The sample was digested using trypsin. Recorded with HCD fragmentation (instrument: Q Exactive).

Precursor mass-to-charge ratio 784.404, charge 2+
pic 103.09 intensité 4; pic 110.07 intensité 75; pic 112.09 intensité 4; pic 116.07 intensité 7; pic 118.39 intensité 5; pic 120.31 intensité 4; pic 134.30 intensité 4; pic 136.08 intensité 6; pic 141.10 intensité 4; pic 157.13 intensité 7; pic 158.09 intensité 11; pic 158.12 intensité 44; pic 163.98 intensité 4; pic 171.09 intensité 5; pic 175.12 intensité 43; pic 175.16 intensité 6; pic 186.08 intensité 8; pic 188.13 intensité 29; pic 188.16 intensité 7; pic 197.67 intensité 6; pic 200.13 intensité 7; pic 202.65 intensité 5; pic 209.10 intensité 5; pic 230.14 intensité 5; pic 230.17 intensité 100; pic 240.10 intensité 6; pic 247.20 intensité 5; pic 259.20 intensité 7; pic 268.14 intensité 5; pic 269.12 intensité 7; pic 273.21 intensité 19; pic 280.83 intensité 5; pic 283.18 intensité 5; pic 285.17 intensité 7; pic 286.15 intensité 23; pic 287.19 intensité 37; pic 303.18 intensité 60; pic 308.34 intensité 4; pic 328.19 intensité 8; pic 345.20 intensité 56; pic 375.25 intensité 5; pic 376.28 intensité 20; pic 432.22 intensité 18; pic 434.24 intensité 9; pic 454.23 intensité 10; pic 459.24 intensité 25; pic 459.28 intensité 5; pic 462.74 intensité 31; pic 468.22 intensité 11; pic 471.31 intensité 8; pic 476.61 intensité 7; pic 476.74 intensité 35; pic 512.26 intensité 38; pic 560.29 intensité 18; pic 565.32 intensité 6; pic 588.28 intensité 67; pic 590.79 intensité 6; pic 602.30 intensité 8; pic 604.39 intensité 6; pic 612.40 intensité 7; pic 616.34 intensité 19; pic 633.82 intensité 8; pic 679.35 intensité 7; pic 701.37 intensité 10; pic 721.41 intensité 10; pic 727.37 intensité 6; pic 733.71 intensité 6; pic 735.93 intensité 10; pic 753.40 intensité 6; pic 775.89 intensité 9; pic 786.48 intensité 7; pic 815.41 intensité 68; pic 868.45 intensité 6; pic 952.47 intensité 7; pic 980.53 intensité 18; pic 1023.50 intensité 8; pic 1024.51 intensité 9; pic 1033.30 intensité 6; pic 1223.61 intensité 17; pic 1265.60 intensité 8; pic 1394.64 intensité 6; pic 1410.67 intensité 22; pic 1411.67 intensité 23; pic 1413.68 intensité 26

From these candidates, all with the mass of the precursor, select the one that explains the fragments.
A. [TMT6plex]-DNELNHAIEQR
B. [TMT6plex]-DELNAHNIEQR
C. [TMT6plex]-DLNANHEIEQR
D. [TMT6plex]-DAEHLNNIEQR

Candidate A: [TMT6plex]-DNELNHAIEQR. Match counts for b and y ions: 16 for A, 8 for B, 7 for C and 7 for D.

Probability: 99%
Ion assignments:
230.17 tag ion
110.07 imm. H
815.41 b_5
588.28 b_3
303.18 y_2
345.20 b_1
175.12 y_1
512.26 b_7^2+
476.74 b_6^2+
459.24 b_2
286.15 y_2-17
616.34 y_5
560.29 a_3
980.53 y_8
432.22 y_3
1223.61 y_10
158.09 y_1-17
468.22 b_6-17^2+
701.37 b_4
775.89 precursor-17^2+
1024.51 b_7 iso1
1023.50 b_7
285.17 y_2-18
952.47 b_6
753.40 y_6
209.10 HA internal
112.09 imm. R-17